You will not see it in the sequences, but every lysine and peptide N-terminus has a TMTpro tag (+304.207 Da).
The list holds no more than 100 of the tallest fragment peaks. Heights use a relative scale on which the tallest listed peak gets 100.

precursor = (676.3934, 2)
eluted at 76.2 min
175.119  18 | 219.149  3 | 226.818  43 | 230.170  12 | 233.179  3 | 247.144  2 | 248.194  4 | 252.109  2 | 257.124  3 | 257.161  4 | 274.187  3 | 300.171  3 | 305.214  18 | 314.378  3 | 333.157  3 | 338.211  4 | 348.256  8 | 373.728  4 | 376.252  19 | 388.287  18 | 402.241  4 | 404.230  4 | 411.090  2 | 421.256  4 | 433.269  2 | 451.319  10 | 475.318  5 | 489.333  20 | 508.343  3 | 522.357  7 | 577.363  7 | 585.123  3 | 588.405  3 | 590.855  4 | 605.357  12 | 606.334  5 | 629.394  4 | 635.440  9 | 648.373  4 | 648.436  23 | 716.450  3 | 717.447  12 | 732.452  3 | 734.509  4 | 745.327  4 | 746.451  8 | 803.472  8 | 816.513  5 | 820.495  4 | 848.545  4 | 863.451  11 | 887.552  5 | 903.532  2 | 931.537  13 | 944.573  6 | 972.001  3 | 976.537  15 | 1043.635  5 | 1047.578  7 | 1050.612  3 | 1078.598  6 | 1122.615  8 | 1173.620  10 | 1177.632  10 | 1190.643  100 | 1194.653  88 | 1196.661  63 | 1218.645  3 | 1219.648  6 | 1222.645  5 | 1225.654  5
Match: ALWAGQFVR [0.99]
Mods: only the fixed ones
Molecular formula: C58[13C]7H99N15[15N]2O14
Calculated mass: 1350.7733 Da
Mass error: -0.8 ppm
Intensity explained: 22%
Bond coverage: 7 of 8
Taxon: Bdellovibrio bacteriovorus
Observed mass: 1350.772 Da
Peak assignments:
175.119	y1
257.161	y2-NH3
274.187	y2
305.214	cleaved tag
348.256	a1
376.252	b1
404.230	y3-NH3
421.256	y3
489.333	b2
606.334	y5
746.451	b4
803.472	b5
863.451	y7
903.532	a6
931.537	b6
976.537	y8
1078.598	b7
Likely also present: AVLEVAGVHNVLAK (3+, m/z 676.75): y1 451.319, b2 475.318, y2 522.357, b3 588.405, y3 635.440, b4 717.447, y4 734.509, b5 816.513, b6 887.552, b7 944.573, b8 1043.635

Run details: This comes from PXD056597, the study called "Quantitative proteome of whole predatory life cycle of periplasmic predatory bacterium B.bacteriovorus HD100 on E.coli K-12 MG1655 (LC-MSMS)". This one is from Bdellovibrio bacteriovorus HD100. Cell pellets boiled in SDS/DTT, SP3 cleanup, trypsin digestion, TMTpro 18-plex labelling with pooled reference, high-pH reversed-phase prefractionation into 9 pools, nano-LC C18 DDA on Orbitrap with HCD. Sample conditions: strain: HD100 and K-12 MG1655; material: cell pellet; genotype: wild type; medium: Ca/HEPES buffer. Enzyme used for proteolysis: trypsin. Mass spectrometer used: Orbitrap Fusion Lumos.